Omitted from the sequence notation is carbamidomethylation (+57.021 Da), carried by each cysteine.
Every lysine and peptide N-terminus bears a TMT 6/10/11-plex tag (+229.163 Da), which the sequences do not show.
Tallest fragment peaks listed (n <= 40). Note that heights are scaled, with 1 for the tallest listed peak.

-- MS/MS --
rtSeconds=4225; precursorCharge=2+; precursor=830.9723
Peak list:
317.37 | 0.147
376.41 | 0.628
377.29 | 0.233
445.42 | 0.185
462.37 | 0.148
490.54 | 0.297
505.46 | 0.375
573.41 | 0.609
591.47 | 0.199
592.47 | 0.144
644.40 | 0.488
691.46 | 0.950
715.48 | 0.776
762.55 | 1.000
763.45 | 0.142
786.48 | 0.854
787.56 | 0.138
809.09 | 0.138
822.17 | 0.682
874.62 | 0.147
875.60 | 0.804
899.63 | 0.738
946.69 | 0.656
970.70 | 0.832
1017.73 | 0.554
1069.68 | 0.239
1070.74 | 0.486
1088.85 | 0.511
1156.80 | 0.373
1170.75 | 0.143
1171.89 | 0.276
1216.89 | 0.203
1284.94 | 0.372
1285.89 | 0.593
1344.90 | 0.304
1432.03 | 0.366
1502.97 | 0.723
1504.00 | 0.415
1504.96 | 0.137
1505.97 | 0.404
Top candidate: SQQAAALAWEK
Estimated probability: 0.99
Elemental formula: C69[13C]8H123N17[15N]2O21 | Matched intensity: 72% | Bond coverage: 10 of 10 | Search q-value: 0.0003 | Organism: Mus musculus | Measured neutral mass: 1659.930 Da
Fragment matches: y4 762.55, y3 691.46, b6 786.48, b8 970.70, y5 875.60, b5 715.48, b7 899.63, prec-18^2 822.17, y6 946.69, y1 376.41, b3 573.41, b10 1285.89, y7 1017.73, y8 1088.85, b4 644.40, y2 505.46, b9 1156.80, y10 1344.90, y9 1216.89, b2 445.42, b1 317.37, y4+i 763.45, b6+i 787.56

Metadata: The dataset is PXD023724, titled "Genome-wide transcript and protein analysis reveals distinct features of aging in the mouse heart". Species of origin: Mus musculus. Cross-sectional aging study of hearts from genetically diverse Diversity Outbred mice at 6, 12 and 18 months of age, combining transcriptome and TMT proteome data to find age-related changes and genetic loci modulating them. Ten mice of mixed age and sex were labelled per TMT 10-plex batch, and each batch was fractionated. Sample conditions: strain: Diversity Outbred; material: heart; mixed in run: 10 mice of ages 6, 12 and 18 months, both sexes. Proteolysis: trypsin. The fragmentation method was CID, and the measurements were made on Orbitrap Fusion. Low-resolution MS/MS; allow 0.5 m/z on fragment masses.